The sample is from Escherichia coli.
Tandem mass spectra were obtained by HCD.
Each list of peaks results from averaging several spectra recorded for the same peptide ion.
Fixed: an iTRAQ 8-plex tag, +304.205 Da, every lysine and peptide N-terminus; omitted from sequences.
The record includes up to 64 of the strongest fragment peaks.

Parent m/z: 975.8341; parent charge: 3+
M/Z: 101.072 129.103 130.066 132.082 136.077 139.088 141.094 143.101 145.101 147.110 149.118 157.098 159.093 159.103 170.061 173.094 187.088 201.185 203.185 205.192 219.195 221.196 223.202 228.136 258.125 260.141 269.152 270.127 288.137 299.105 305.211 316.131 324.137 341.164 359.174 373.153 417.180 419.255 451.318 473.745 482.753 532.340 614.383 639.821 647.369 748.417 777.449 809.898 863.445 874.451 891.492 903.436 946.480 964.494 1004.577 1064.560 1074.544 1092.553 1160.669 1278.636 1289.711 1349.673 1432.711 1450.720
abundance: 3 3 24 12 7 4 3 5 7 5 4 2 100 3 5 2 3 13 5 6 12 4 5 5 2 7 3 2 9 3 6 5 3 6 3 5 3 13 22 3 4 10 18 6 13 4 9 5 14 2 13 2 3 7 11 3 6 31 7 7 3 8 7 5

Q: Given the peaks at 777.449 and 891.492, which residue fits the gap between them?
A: The spacing comes out at 114.043. That corresponds to asparagine (N), residue mass 114.043.

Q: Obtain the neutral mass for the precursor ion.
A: Taking the proton mass 1.00728 off the m/z and then multiplying by 3 gives 2924.480 Da.

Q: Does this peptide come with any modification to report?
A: No.

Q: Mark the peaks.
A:
imm(Q)	101.072
GV-CO internal	129.103
imm(Y)	136.077
AT-CO internal	145.101
GV internal	157.098
imm(W)	159.093
AT internal	173.094
LN internal	228.136
WA internal	258.125
TW-CO internal	260.141
TW-H2O internal	270.127
TW internal	288.137
intact tag	305.211
WE internal	316.131
WAT-H2O internal	341.164
WAT internal	359.174
WEG internal	373.153
TWE internal	417.180
b1+	419.255
y1+	451.318
b2+	532.340
y2+	614.383
b3+	647.369
b4+	748.417
y3+	777.449
b5+	863.445
y4+	891.492
b6-H2O+	946.480
b6+	964.494
y5+	1004.577
a7+	1064.560
b7-H2O+	1074.544
b7+	1092.553
y7+	1160.669
b8+	1278.636
y8+	1289.711
b9+	1349.673
b10-H2O+	1432.711
b10+	1450.720

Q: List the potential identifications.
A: NIDTDTQWATWEGVLNYYK (99%)

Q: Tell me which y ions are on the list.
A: y1, y2, y3, y4, y5, y7 and y8.

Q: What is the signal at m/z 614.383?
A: The ion y2+ gives the peak at m/z 614.383; it corresponds to the last 2 residues (YK), charge 1+.

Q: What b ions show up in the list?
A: b1, b2, b3, b4, b5, b6, b7, b8, b9 and b10.

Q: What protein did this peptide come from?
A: Fructose-bisphosphate aldolase class 2 (fbaA, P0AB71), residues 287 to 305.